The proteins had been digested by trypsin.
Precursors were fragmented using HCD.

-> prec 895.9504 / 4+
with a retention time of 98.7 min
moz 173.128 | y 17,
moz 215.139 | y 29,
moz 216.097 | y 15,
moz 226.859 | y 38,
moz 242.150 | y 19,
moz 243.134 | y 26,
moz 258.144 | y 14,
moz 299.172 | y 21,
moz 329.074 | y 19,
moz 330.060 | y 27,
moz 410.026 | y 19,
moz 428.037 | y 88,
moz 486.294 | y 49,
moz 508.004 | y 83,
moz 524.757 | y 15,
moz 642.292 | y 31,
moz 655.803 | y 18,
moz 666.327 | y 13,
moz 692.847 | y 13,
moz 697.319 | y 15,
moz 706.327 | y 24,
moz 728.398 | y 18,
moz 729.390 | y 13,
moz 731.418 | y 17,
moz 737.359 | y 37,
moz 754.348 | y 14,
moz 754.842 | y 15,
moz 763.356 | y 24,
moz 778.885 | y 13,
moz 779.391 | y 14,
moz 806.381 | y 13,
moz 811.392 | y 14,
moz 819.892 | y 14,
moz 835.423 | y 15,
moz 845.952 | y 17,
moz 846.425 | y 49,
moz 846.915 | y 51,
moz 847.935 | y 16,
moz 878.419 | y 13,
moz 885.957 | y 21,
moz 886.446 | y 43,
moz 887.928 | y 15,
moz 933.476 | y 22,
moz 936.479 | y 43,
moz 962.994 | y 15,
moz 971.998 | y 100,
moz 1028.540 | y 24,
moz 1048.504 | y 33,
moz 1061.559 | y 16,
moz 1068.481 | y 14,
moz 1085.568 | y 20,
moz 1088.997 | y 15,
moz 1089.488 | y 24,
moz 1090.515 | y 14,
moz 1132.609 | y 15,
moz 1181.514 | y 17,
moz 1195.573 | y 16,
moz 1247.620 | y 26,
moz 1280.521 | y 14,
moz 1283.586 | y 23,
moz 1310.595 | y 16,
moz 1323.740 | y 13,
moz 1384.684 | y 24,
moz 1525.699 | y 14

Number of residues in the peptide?
Number of residues: 33.

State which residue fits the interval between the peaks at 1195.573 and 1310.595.
The gap is 115.022, which matches aspartate (D), residue mass 115.027.

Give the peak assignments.
486.294 y4, 728.398 y6 +NQ, 1061.559 y9 +GYI, 1132.609 y10 +A, 1247.620 y11 +D, 1384.684 y12 +H, 692.847 y12^2, 778.885 y14^2 +TA, 835.423 y15^2 +I, 885.957 y16^2 +T, 936.479 y17^2 +T, 971.998 y18^2 +A, 1028.540 y19^2 +I, 1085.568 y20^2 +N, 243.134 b2 +IE, 666.327 b6, 737.359 b7 +A, 933.476 b9 +PV, 1048.504 b10 +D, 524.757 b10^2, 1195.573 b11 +F, 1310.595 b12 +D, 655.803 b12^2, 706.327 b13^2 +T, 1525.699 b14 +N, 763.356 b14^2, 819.892 b15^2 +I, 258.144 y2-H2O, 299.172 y5-NH3^2, 962.994 y18-H2O^2, 697.319 b13-H2O^2, 754.348 b14-H2O^2, 754.842 b14-NH3^2, 1090.515 b21-NH3^2, 215.139 a2, 216.097 int. TN, 779.391 y14^2 isotope

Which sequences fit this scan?
  IENATHAPVDFDTNIATTITAHDAGYINQPLEK [99%]